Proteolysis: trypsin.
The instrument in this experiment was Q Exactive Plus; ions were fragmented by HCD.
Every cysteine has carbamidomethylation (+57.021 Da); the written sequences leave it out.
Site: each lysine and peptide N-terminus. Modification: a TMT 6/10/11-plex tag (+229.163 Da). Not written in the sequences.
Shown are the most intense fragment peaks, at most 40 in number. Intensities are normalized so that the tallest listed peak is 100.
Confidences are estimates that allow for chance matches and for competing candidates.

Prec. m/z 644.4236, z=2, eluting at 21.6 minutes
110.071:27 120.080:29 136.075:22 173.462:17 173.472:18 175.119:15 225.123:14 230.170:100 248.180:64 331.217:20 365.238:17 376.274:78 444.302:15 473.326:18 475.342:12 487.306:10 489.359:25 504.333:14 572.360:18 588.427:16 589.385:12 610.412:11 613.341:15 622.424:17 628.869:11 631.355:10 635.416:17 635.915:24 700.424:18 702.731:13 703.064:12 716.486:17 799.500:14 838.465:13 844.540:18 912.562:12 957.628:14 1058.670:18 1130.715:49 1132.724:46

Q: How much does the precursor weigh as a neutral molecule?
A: Taking the proton mass 1.00728 off the m/z and then multiplying by 2 gives 1286.833 Da.

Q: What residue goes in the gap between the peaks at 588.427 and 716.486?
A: Subtraction gives 128.059, which matches the residue mass of glutamine (Q) (128.059).

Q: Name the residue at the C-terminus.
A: Lysine, written K.

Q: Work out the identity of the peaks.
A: 376.274 (y1 +K), 489.359 (y2 +L), 588.427 (y3 +V), 716.486 (y4 +Q), 844.540 (y5 +Q), 957.628 (y6 +L), 331.217 (b1 +T), 444.302 (b2 +L), 572.360 (b3 +Q), 700.424 (b4 +Q), 912.562 (b6 +VL), 635.416 (precursor-H2O 2+), 635.915 (precursor-NH3 2+), 230.170 (tag ion)

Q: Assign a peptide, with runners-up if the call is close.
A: TLQQVLK
Est. probability: 99%

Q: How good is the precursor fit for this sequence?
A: Calculation gives m/z 644.4237, hence an error of -0.1 ppm.